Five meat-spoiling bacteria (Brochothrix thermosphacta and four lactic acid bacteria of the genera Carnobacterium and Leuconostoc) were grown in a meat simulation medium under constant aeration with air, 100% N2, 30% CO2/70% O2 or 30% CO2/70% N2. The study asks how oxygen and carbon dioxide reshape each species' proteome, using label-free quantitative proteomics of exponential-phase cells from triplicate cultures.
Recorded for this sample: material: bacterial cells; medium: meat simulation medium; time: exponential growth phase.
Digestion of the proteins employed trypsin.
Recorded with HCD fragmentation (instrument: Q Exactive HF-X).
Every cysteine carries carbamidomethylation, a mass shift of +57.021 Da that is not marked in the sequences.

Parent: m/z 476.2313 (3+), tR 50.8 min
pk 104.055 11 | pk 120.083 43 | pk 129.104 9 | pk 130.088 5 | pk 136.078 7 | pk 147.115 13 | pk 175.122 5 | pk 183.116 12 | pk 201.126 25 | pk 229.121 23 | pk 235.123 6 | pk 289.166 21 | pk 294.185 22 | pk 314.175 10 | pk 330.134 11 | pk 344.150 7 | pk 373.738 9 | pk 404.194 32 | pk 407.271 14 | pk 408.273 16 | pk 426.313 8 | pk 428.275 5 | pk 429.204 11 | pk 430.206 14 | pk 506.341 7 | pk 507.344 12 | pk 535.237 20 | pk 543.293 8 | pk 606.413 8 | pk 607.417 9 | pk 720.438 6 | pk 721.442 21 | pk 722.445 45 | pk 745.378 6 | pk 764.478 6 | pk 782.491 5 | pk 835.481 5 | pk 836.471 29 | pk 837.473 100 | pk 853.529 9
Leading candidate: YPHVTFFMN(deam)GGR
How sure: 85%
Other candidates: other, 15%
Formula: C66H91N17O17S; Error: +15.5 ppm; Share of listed intensity explained: 23%; Backbone bonds with an ion: 5 of 11
Explained peaks:
pk 104.055 11 "immonium M" | pk 120.083 43 "immonium F" | pk 129.104 9 "none" | pk 130.088 5 "none" | pk 136.078 7 "immonium Y" | pk 147.115 13 "none" | pk 175.122 5 "y1" | pk 183.116 12 "none" | pk 201.126 25 "none" | pk 229.121 23 "none" | pk 235.123 6 "none" | pk 289.166 21 "y3" | pk 294.185 22 "none" | pk 314.175 10 "none" | pk 330.134 11 "none" | pk 344.150 7 "none" | pk 373.738 9 "none" | pk 404.194 32 "y4" | pk 407.271 14 "none" | pk 408.273 16 "none" | pk 426.313 8 "none" | pk 428.275 5 "none" | pk 429.204 11 "none" | pk 430.206 14 "none" | pk 506.341 7 "none" | pk 507.344 12 "none" | pk 535.237 20 "y5" | pk 543.293 8 "none" | pk 606.413 8 "none" | pk 607.417 9 "none" | pk 720.438 6 "none" | pk 721.442 21 "none" | pk 722.445 45 "none" | pk 745.378 6 "b6" | pk 764.478 6 "none" | pk 782.491 5 "none" | pk 835.481 5 "none" | pk 836.471 29 "none" | pk 837.473 100 "none" | pk 853.529 9 "none"